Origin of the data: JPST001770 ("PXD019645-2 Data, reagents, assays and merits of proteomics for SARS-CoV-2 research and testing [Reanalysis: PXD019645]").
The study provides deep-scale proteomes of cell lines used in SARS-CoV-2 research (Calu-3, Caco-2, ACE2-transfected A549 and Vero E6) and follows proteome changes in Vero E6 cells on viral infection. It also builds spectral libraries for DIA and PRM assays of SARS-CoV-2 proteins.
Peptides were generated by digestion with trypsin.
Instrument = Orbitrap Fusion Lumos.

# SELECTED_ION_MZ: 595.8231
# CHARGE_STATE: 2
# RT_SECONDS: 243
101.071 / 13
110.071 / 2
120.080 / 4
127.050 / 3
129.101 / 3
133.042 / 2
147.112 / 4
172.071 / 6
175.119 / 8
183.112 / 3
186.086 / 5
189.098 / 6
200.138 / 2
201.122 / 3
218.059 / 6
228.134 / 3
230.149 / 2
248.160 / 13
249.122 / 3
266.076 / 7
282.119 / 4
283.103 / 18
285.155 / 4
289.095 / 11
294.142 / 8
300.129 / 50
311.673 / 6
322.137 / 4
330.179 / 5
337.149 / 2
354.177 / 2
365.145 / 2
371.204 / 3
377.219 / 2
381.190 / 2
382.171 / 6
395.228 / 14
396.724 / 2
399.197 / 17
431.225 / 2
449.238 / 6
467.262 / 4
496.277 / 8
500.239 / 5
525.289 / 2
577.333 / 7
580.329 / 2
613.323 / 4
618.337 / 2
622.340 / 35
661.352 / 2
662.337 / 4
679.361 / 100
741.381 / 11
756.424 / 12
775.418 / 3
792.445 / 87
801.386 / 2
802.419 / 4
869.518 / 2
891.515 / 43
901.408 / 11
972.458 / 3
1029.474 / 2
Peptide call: NGQVLGPGGHVR (confidence 0.99)
Calculated monoisotopic mass: 1189.6316 Da | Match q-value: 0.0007 | Neutral mass: 1189.632 Da | Stretches of unproven order: N1-G2, G8-V11
Peak labels: 101.071 imm Q; 110.071 imm H; 172.071 b2+; 175.119 y1+; 186.086 int(GQ); 200.138 int(QV-CO); 228.134 int(QV); 282.119 b3-H2O+; 283.103 b3-NH3+; 285.155 int(GQV); 300.129 b3+; 311.673 y6++; 371.204 a4+; 381.190 b4-H2O+; 382.171 b4-NH3+; 396.724 y8++; 399.197 b4+; 525.289 y5+; 622.340 y6+; 662.337 y7-NH3+; 679.361 y7+; 775.418 y8-NH3+; 792.445 y8+; 891.515 y9+
Probable co-eluting peptide: C(+57.02)GAC(+57.02)GAIGHMR/2 at m/z 595.26, with 218.059 b2+; 289.095 b3+; 500.239 y4+; 613.323 y5+; 741.381 y7+; 901.408 y8+; 1029.474 y10+